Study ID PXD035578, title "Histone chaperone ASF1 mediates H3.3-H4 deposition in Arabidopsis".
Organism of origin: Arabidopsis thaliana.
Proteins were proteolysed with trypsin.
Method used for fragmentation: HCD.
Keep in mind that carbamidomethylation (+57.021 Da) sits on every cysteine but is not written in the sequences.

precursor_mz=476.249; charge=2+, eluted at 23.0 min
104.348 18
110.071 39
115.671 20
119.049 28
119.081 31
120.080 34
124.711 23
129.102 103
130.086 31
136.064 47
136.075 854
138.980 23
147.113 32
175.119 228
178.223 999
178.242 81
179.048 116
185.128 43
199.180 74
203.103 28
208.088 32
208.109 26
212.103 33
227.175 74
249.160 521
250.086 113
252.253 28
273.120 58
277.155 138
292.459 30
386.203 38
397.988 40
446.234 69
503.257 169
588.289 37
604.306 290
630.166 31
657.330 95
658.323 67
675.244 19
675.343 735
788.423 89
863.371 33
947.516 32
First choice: YLATGGVDR, 99%
Formula: C41H66N12O14; Backbone bonds with an ion: 6 of 8
Explained peaks:
136.075	Imm-Y
175.119	y1
185.128	internal LA
249.160	a2
273.120	y2-NH3
277.155	b2
386.203	y8-NH3 2+
446.234	y4
503.257	y5
604.306	y6
657.330	y7-H2O
658.323	y7-NH3
675.343	y7
788.423	y8